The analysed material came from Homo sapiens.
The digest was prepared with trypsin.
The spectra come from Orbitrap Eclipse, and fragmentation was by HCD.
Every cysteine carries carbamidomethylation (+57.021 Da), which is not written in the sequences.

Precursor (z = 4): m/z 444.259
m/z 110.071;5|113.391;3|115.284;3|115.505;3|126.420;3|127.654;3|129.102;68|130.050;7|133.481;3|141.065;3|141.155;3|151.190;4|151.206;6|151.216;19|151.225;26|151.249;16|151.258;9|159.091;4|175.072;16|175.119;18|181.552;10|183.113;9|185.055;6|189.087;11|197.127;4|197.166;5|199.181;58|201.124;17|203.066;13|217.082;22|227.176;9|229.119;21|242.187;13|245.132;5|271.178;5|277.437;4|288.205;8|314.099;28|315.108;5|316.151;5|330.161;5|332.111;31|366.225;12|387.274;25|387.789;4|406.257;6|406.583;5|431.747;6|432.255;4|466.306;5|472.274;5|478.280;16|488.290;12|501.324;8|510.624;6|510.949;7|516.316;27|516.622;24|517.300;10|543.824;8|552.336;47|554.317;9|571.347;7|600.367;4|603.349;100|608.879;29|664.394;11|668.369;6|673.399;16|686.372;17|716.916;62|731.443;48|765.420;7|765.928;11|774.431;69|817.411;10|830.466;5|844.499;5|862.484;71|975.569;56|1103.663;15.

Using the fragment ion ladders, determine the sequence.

The precursor ion at m/z 444.259 carries charge 4+, so its neutral mass is 1773.007 Da.

y series read C-terminus first; origin at water plus a proton (19.018):
y1 175.119: +156.101 = R
y2 288.205: +113.086 = L/I
y3 387.274: +99.069 = V
y4 516.316: +129.042 = E
y5 603.349: +87.033 = S
y6 731.443: +128.094 = K
y7 862.484: +131.041 = M
y8 975.569: +113.085 = L/I
y9 1103.663: +128.094 = K
The last y ion falls 670.35 short of MH+, which corresponds to an open gap

These steps get as far as <gap 670.35>KLMKSEVLR, leaving the gaps open. Mass does not tell L from I, so L stands for either.

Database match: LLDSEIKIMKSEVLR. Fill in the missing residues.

- LLDSEI: calculated 670.354, observed 670.35
Total: 1773.007 Da calculated, 1773.007 Da from the precursor.

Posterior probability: 0.99
Matched peaks: [(175.12, "y1 +R"), (288.21, "y2 +L"), (387.27, "y3 +V"), (516.32, "y4 +E"), (603.35, "y5 +S"), (731.44, "y6 +K"), (366.23, "y6^2"), (862.48, "y7 +M"), (431.75, "y7^2"), (975.57, "y8 +I"), (488.29, "y8^2"), (1103.66, "y9 +K"), (552.34, "y9^2"), (608.88, "y10^2 +I"), (406.26, "y10^3"), (673.40, "y11^2 +E"), (716.92, "y12^2 +S"), (478.28, "y12^3"), (774.43, "y13^2 +D"), (516.62, "y13^3"), (554.32, "y14^3 +L"), (227.18, "b2 +LL"), (271.18, "y2-NH3"), (543.82, "y9-NH3^2"), (600.37, "y10-NH3^2"), (664.39, "y11-H2O^2"), (765.42, "y13-H2O^2"), (199.18, "a2"), (175.07, "internal DS-CO"), (185.06, "internal DS-H2O"), (189.09, "internal SE-CO"), (201.12, "internal LD-CO"), (203.07, "internal DS"), (217.08, "internal SE"), (229.12, "internal LD"), (242.19, "internal IK"), (245.13, "internal IM"), (314.10, "internal DSE-H2O"), (316.15, "internal LDS"), (332.11, "internal DSE"), (501.32, "internal KIMK"), (765.93, "y13-H2O^2 iso1")]